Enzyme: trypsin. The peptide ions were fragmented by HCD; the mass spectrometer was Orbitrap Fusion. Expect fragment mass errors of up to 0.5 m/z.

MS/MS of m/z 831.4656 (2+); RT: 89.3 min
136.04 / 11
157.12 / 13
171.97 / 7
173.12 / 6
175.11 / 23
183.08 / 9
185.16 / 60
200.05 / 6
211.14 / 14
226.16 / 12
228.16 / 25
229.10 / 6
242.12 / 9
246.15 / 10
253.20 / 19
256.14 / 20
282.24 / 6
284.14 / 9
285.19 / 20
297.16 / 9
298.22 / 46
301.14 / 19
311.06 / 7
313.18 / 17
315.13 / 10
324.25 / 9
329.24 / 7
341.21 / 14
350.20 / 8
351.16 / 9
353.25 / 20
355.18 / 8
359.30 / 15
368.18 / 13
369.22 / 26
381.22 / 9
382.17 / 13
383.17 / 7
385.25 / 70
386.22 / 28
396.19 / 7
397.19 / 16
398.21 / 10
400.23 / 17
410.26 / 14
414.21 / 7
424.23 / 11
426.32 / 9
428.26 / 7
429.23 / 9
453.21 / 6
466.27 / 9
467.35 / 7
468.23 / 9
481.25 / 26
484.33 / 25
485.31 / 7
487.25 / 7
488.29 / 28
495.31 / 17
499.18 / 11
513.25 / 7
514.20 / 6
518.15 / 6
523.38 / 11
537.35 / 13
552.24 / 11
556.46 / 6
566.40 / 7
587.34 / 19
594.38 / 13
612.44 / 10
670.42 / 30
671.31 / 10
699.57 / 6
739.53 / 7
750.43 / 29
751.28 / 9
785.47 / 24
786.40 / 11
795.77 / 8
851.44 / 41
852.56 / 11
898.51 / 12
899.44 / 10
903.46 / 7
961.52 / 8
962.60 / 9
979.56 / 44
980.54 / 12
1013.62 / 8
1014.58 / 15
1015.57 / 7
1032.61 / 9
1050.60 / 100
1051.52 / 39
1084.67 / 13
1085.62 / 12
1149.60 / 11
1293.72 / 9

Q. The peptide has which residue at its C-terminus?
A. Arginine, written R.

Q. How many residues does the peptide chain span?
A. Its length is 16 residues.

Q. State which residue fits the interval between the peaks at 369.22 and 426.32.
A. The peaks are 57.10 apart, matching glycine (G) with residue mass 57.02.

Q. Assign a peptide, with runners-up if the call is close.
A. LALAGSVAQTYVELAR
Reliability: 0.99

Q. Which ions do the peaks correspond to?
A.
m/z 1050.60: y(9)
m/z 185.16: b(2)
m/z 298.22: b(3)
m/z 979.56: y(8)
m/z 851.44: y(7)
m/z 1051.52: y(9) iso1
m/z 750.43: y(6)
m/z 488.29: y(4)
m/z 369.22: b(4)
m/z 228.16: y(2)-H2O
m/z 175.11: y(1)
m/z 587.34: y(5)
m/z 495.31: b(6)-H2O
m/z 359.30: y(3)
m/z 341.21: y(3)-H2O or a(4)
m/z 594.38: b(7)-H2O
m/z 157.12: a(2) or y(1)-H2O
m/z 980.54: y(8) iso1
m/z 852.56: y(7) iso1
m/z 1149.60: y(10)
m/z 136.04: imm. Y
m/z 612.44: b(7)
m/z 246.15: y(2)
m/z 426.32: b(5)
m/z 751.28: y(6) iso1
m/z 1293.72: y(12)
m/z 351.16: b(4)-H2O
m/z 961.52: y(8)-H2O
m/z 566.40: y(10)-H2O²⁺
m/z 513.25: b(6)
m/z 739.53: y(14)²⁺

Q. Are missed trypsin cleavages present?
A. No missed sites.

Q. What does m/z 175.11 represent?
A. The peak at m/z 175.11 is assigned to y(1), which represents the last residue (R), charge 1+.